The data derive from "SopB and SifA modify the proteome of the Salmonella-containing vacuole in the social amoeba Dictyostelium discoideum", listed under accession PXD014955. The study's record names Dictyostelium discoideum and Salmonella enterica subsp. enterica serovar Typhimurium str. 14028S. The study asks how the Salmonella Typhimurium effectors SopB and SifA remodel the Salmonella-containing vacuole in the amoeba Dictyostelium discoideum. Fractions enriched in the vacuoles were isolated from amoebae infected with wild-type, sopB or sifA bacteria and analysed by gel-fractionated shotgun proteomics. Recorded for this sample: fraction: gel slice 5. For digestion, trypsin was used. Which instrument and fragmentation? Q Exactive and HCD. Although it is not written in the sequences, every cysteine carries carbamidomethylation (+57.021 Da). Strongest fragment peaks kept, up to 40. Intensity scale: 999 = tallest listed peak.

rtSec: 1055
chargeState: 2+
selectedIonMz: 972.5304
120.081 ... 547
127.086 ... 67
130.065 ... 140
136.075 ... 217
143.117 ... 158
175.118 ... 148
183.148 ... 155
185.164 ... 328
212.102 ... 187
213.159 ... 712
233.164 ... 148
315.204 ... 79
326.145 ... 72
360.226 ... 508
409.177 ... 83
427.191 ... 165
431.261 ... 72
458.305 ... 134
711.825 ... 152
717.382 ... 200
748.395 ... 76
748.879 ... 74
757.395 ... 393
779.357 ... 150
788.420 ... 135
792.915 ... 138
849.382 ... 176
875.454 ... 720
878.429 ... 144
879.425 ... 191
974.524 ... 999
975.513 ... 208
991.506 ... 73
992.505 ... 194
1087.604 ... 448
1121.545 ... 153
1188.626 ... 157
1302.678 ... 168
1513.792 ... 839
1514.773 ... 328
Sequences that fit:
#1 VLFAPNNTIVSAGSDAVIR, 0.99
PTMs: none; Mass error: -0.7 ppm; Species: Dictyostelium discoideum; Observed mass: 1943.046 Da; Order not fixed by the main ion series: V1-L2, P5-N6, N7-T8, G13-D15, A16-I18
Explained peaks:
y1 175.12
y4 458.31
y7 717.38
y8 788.42
y9 875.45
y10 974.52
y11 1087.60
y13 1302.68
y15 1513.79
y15²⁺ 757.40
y16²⁺ 792.92
b2 213.16
b3 360.23
b4 431.26
y15-H2O²⁺ 748.40
y15-NH3²⁺ 748.88
a2 185.16
internal-PN 212.10
internal-PNN 326.15
internal-PNNT 427.19
imm. F 120.08